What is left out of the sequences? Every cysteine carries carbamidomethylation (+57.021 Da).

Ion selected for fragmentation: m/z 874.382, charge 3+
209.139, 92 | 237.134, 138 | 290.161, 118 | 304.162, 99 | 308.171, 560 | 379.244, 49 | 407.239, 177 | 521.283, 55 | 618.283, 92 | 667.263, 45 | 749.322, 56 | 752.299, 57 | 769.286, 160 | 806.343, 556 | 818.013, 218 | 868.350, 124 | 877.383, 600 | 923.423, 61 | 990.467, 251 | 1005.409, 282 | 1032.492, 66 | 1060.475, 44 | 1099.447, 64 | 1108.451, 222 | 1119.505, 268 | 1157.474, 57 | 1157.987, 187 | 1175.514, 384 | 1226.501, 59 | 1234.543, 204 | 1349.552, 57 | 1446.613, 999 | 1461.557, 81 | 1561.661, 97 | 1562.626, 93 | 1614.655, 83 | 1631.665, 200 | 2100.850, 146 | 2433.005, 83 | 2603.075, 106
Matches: {"AVHVNSNGSGHDPDDELAGMNAEER": "almost certain, 99%"}
PTMs: none
Calculated monoisotopic mass: 2620.1208 Da
Matched intensity: 75%
Bonds covered: 14 of 24
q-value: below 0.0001
Source protein: Glc8 protein (SMACR_07952, A0A8S8ZSQ0)
Organism: Sordaria macrospora
Observed mass: 2620.124 Da
Peak identities: y2 (304.162) | y5 (618.283) | y6 (749.322) | y7 (806.343) | y8 (877.383) | y9 (990.467) | y10 (1119.505) | y11 (1234.543) | y12 (1349.552) | y13 (1446.613) | y20 (2100.850) | y22^2 (1157.474) | b3 (308.171) | b4 (407.239) | b5 (521.283) | b10 (923.423) | b12 (1175.514) | b16 (1631.665) | y21-NH3^2 (1099.447) | y23-H2O (2433.005) | b3-H2O (290.161) | b16-NH3 (1614.655) | a4 (379.244) | int. VH-CO (209.139) | int. VH (237.134)

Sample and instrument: The specimen is from Sordaria macrospora. Recorded for this sample: strain: R19027 (wild type); genotype: wild type; genome: PRJNA391581; material: mycelium; time: 7 days; medium: BMM liquid medium; method: trypsin digestion, pH 8. Cleaved with trypsin.